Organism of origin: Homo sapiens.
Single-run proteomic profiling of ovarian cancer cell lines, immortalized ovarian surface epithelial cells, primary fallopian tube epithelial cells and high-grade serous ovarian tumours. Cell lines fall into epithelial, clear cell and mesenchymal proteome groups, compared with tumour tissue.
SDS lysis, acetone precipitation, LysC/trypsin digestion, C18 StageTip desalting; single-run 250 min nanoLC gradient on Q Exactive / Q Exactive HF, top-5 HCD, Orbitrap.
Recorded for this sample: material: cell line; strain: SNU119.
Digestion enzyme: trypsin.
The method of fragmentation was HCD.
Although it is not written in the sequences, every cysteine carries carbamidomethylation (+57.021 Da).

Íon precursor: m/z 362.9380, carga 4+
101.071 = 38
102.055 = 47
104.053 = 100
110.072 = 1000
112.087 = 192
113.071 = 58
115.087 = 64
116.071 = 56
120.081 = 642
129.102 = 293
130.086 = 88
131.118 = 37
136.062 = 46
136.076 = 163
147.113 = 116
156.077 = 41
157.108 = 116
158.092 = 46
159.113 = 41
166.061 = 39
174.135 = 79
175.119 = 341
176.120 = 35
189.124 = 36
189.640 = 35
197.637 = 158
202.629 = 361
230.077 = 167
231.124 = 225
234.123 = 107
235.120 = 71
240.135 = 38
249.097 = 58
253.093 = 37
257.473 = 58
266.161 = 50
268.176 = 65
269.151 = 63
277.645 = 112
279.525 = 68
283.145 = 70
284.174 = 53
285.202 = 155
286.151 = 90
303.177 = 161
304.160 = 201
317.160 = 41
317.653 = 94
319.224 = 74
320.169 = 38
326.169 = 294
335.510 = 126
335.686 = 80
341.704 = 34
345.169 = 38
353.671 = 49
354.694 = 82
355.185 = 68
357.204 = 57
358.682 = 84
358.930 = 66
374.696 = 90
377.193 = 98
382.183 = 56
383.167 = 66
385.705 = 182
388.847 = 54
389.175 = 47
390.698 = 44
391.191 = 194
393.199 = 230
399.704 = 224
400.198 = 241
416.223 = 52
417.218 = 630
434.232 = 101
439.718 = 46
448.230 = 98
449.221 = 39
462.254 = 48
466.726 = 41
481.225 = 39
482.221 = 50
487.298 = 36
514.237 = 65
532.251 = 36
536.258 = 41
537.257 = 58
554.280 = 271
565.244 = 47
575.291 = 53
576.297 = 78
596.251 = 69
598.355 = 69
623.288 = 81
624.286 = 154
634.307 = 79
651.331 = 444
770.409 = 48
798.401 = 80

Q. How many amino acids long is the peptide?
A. 11 residues long.

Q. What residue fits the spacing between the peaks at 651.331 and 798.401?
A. Spacing 147.070 -> phenylalanine (F), residue mass 147.068.

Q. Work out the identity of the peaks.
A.
175.119	y1 +R
303.177	y2 +Q
417.218	y3 +N
554.280	y4 +H
277.645	y4++
514.237	y8++
388.847	y9+++ +H
285.202	b2 +RK
269.151	b4++ +HD
651.331	b5 +N
326.169	b5++
798.401	b6 +F
399.704	b6++
448.230	b7++ +P
157.108	y1-H2O
158.092	y1-NH3
286.151	y2-NH3
400.198	y3-NH3
537.257	y4-NH3
268.176	b2-NH3
202.629	b3-H2O++
634.307	b5-NH3
317.160	b5-H2O++
317.653	b5-NH3++
390.698	b6-H2O++
391.191	b6-NH3++
439.718	b7-NH3++
770.409	a6
358.682	prec-NH3++++
230.077	int. DN
235.120	int. PH
253.093	int. HD
266.161	int. KH
101.071	immonium Q
110.072	immonium H
112.087	immonium R-NH3
120.081	immonium F
176.120	y1 iso1
358.930	prec-NH3++++ iso1

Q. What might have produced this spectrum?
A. RKHDNFPHNQR
Posterior probability: 0.99